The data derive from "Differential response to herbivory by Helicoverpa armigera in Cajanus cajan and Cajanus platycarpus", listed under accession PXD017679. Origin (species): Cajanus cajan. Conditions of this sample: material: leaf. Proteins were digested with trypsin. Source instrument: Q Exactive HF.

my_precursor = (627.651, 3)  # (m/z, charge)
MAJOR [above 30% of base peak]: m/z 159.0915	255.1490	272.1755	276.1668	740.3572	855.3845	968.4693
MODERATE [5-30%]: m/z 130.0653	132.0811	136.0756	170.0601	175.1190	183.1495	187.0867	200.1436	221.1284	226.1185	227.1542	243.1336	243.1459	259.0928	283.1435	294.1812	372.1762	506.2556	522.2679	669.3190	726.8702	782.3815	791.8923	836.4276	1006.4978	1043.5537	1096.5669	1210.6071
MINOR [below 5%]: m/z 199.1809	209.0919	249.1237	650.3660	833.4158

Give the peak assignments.
175.1190 (y1 +R); 276.1668 (y2 +T); 506.2556 (y4 +TE); 669.3190 (y5 +Y); 740.3572 (y6 +A); 855.3845 (y7 +D); 968.4693 (y8 +I); 1096.5669 (y9 +K); 1210.6071 (y10 +N); 726.8702 (y12++ +EL); 782.3815 (y13-H2O++); 272.1755 (a2); 243.1336 (internal IE); 243.1459 (internal NK); 259.0928 (internal EE); 372.1762 (internal IEE); 136.0756 (immonium Y); 159.0915 (immonium W)

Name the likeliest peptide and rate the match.
WIEELNKIDAYTETR
Estimated probability: 99%

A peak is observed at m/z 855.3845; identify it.
At m/z 855.3845: y7, corresponding to the last 7 residues (DAYTETR), charge 1+.

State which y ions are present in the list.
y1, y2, y4, y5, y6, y7, y8, y9, y10 and y12.